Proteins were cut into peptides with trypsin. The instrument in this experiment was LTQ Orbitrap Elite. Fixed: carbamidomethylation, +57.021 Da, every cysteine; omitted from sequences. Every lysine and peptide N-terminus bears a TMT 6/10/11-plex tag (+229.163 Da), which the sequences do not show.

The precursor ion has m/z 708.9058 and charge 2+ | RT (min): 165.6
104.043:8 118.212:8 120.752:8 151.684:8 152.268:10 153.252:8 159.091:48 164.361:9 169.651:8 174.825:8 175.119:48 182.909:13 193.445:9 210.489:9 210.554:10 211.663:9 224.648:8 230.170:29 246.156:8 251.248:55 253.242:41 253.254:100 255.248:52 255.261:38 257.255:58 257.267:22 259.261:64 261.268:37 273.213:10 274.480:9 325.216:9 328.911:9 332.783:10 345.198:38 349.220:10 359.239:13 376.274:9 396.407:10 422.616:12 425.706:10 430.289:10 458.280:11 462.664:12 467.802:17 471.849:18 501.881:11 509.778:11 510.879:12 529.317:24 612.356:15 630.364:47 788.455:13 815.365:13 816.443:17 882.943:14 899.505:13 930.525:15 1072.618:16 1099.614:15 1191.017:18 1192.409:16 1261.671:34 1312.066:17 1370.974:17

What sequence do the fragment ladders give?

The precursor ion at m/z 708.9058 carries charge 2+, so its neutral mass is 1415.797 Da.

y ladder as read from the C-terminus, with water plus a proton (19.018) as the base:
y1 175.119: +156.101 = R
y2 246.156: +71.037 = A
y3 359.239: +113.083 = L/I
y? 1072.618: +713.379 = an unresolved gap
From the end of the y ladder to the whole peptide (MH+): 344.19 = D with the terminal +229.16

b ladder, starting at 1.007 for a proton, read from the N-terminus:
b1 345.198: +344.191 = D with the terminal +229.16
b2 458.280: +113.082 = L/I
b3 529.317: +71.037 = A
b4 630.364: +101.047 = T
b5 816.443: +186.079 = W

The complement of y 359.239 lies 242.13 from b 816.443: a mass that would fit E + L/I

Reading, N- to C-terminus: DLATW{242.13}LAR (unresolved stretches are given as masses). Read L as L or I.

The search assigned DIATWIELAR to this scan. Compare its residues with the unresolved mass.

242.13: IE, 242.127 by calculation
Peptide mass: 1415.798 Da (calculated).

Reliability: firm, 99%
Fragment ions: imm. W at 159.091, y1 at 175.119, intact tag at 230.170, y2 at 246.156, b1 at 345.198, y3 at 359.239, a2 at 430.289, b2 at 458.280, b3 at 529.317, b4-H2O at 612.356, b4 at 630.364, b5 at 816.443, y9 at 1072.618